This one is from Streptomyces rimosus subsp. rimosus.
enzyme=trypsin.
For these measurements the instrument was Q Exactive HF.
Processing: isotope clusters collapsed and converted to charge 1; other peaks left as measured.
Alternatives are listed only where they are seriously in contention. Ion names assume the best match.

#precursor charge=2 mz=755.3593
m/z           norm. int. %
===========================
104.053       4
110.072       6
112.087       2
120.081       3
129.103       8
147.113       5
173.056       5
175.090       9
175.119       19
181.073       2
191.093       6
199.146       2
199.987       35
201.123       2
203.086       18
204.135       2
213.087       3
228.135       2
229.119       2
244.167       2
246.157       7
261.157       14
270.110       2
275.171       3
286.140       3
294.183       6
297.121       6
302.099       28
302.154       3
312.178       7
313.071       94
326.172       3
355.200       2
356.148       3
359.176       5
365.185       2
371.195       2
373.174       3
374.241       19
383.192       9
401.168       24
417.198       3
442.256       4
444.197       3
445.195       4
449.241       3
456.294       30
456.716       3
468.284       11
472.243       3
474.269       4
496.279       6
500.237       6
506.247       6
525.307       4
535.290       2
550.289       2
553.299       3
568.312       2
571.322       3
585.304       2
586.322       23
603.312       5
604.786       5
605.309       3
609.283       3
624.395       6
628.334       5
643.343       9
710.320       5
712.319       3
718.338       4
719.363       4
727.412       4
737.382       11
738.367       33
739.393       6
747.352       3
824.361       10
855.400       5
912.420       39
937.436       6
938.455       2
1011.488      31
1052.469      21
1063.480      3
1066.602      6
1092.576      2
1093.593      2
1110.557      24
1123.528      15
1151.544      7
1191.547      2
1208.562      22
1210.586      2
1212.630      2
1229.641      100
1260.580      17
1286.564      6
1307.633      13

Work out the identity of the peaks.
{"y10": 1208.562, "y8": 1052.469, "y1": 175.119, "b2": 203.086, "y11": 1307.633, "y6": 824.361, "a2": 175.090, "y2": 312.178, "y9": 1151.544, "y7": 937.436, "imm H": 110.072, "b4": 359.176, "y10^2": 604.786, "y5": 710.320, "imm M": 104.053, "y3": 449.241, "b3": 302.154, "imm R-17": 112.087, "y4": 550.289, "y10-17": 1191.547}

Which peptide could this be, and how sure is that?
  MAVGVDLNC[+57.0215]THHR (almost certain, 99%)

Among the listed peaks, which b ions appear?
b2, b3 and b4.

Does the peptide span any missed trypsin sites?
No missed sites.

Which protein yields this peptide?
Proofreading thioesterase EntH (entH, A0ABY3Z9A1), residues 91 to 103.